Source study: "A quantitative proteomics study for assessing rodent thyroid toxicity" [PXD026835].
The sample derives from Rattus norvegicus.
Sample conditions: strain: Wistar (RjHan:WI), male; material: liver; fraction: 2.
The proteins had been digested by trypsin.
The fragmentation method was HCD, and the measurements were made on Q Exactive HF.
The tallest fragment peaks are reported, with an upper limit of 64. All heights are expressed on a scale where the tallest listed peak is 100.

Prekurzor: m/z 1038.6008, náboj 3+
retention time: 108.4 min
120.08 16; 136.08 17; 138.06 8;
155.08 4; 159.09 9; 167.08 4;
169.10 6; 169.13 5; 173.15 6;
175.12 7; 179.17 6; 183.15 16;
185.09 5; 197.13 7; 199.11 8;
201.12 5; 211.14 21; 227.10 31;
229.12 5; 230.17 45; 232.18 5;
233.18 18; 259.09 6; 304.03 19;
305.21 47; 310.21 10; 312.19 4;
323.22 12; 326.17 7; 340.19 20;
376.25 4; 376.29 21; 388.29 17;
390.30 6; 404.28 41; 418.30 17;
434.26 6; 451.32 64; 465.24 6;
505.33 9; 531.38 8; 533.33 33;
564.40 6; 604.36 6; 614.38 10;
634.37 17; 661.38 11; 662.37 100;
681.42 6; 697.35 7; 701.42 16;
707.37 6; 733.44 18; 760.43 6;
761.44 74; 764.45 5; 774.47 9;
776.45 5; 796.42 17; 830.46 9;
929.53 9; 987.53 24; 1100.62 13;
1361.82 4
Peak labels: 451.32 y1 +K[+304.2071] | 614.38 y2 +Y | 701.42 y3 +S | 830.46 y4 +E | 929.53 y5 +V | 1361.82 y6 +K[+304.2071] | 681.42 y6++ | 404.28 b1 +[+304.2071]-V | 533.33 b2 +E | 662.37 b3 +E | 761.44 b4 +V | 987.53 b6 +PE | 1100.62 b7 +L | 376.29 a1 | 505.33 a2 | 634.37 a3 | 733.44 a4 | 169.13 int VP-CO | 183.15 int LP-CO | 197.13 int VP | 199.11 int PE-CO | 201.12 int EV-CO | 211.14 int LP | 227.10 int PE | 229.12 int EV | 259.09 int EE | 310.21 int PLV | 326.17 int EVP | 340.19 int PEL | 776.45 int VEDK[+304.2071] | 136.08 imm Y | 305.21 intact tag
Leading candidate: [+304.2071]-VEEVPELPLVVEDK[+304.2071]VESYK[+304.2071] [99%]
Error: +2.5 ppm; Backbone bonds with an ion: 12 of 18; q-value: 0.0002